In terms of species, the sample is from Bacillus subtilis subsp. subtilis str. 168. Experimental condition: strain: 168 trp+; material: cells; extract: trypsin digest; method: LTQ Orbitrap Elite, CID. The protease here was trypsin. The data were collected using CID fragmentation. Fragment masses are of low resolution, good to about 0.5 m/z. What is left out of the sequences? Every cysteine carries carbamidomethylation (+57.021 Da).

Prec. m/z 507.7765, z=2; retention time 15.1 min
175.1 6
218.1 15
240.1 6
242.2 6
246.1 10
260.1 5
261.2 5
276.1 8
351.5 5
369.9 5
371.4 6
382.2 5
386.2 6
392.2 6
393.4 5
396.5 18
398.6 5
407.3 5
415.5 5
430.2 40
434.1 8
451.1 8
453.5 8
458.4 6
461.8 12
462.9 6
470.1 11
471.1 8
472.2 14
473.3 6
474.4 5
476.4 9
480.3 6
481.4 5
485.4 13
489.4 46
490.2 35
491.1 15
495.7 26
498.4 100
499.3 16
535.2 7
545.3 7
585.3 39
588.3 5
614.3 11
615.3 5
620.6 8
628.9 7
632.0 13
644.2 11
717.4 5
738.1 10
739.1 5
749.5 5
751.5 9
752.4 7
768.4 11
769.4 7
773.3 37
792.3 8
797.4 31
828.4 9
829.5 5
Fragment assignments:
218.1	y2
242.2	b2
430.2	y4
498.4	prec-H2O²⁺
545.3	y5
585.3	b5
644.2	y6
773.3	y7
797.4	b7
Proposed sequence: LKEVDPDAK
Est. probability: 99%
Precursor mass error: -0.9 ppm | Explained intensity: 36% | Bonds covered: 5 of 8 | Measured neutral mass: 1013.538 Da | Order not shown by the fragments: L1-K2, P6-D7, A8-K9